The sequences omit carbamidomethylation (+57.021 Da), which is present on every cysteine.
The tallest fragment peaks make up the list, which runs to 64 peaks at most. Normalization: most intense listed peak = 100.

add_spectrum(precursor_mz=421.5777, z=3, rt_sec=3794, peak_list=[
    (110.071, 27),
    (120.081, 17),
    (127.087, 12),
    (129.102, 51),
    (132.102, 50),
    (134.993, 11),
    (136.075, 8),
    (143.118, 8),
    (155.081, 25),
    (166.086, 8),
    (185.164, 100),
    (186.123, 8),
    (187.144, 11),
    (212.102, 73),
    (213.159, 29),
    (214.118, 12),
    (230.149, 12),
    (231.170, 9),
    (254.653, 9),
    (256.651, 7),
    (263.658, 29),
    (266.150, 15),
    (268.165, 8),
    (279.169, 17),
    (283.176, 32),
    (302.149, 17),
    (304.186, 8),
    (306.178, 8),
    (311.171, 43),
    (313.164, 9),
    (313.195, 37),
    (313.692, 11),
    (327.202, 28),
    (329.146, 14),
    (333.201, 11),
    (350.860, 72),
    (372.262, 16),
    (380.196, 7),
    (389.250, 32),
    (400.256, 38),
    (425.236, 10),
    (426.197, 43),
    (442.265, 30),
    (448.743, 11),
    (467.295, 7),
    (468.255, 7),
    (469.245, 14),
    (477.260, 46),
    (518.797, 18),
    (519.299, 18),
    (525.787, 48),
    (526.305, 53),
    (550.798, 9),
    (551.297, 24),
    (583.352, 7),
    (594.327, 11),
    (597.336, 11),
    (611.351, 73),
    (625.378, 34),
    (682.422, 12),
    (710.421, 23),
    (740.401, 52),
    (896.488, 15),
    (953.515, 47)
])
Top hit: VLPGGVDVHTRL
Confidence: 0.99
Other possibilities: none found
Precursor error: -2.4 ppm; Backbone bonds with an ion: 8 of 11; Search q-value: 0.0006; Protein match: Dihydropyrimidinase-related protein 4 (DPYSL4, O14531); Position in protein: 65-76; Organism: Homo sapiens; Measured neutral mass: 1261.711 Da; Cleavage: one end was not made by the enzyme; Order taken from the database: V1-L2, G5-V6, T10-R11
What each peak is: 185.164 -> a2, 212.102 -> int PGG, 350.860 -> y10³⁺, 526.305 -> y4, 740.401 -> y6, 132.102 -> y1, 525.787 -> y10²⁺, 953.515 -> y9, 477.260 -> y9²⁺, 311.171 -> int PGGV, 426.197 -> int PGGVD, 313.195 -> y5²⁺, 625.378 -> y5, 389.250 -> y3, 213.159 -> b2, 263.658 -> y4²⁺, 110.071 -> imm. H, 155.081 -> int PG, 896.488 -> y8, 329.146 -> int GGVD, 127.087 -> int PG-CO, 214.118 -> int GGV, 254.653 -> y4-H2O²⁺, 304.186 -> y5-H2O²⁺, 268.165 -> int LPG, 186.123 -> y3-H2O²⁺, 468.255 -> y9-H2O²⁺

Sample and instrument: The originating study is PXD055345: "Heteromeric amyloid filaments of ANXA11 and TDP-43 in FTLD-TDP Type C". The sample material stems from Homo sapiens. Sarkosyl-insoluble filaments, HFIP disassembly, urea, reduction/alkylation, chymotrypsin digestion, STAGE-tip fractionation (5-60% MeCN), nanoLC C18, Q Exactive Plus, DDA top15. The protein sample was treated with chymotrypsin for digestion. MS instrument: Q Exactive Plus | fragmentation: HCD.